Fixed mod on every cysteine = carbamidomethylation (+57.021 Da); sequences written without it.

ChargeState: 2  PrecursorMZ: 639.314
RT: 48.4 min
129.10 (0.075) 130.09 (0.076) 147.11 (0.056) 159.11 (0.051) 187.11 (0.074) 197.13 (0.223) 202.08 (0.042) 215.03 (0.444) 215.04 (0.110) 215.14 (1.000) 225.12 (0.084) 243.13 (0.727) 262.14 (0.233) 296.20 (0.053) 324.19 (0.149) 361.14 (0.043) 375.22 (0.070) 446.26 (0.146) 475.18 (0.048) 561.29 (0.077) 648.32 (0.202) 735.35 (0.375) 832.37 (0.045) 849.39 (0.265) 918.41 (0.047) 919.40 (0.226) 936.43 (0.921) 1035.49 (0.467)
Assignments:
y1-H2O: 129.10
y1-NH3: 130.09
y1: 147.11
VS-CO internal: 159.11
VS internal: 187.11
SN internal: 202.08
a2: 215.14
b2-H2O: 225.12
b2: 243.13
y2: 262.14
b3-H2O: 324.19
SSDA internal: 361.14
y3: 375.22
y4: 446.26
y5: 561.29
y6: 648.32
y7: 735.35
b8: 832.37
y8: 849.39
y9-H2O: 918.41
y9-NH3: 919.40
y9: 936.43
y10: 1035.49
Assignment: ELVSNSSDALDK (0.50); else ELVSNSSDAIDK (0.50)
Observed mass: 1276.613 Da

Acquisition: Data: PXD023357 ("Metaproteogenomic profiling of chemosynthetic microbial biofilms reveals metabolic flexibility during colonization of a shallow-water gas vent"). Conditions of this sample: organism: microbial mat metagenome (Epsilon- and Gammaproteobacteria); material: filamentous microbial biofilm; setting: shallow-water marine gas vent, about 3 m depth; extract: total protein, Laemmli buffer and urea, in-gel trypsin digest; method: label-free nanoLC-MS/MS, C18, Q Exactive HF, data-dependent acquisition. The digestion used trypsin.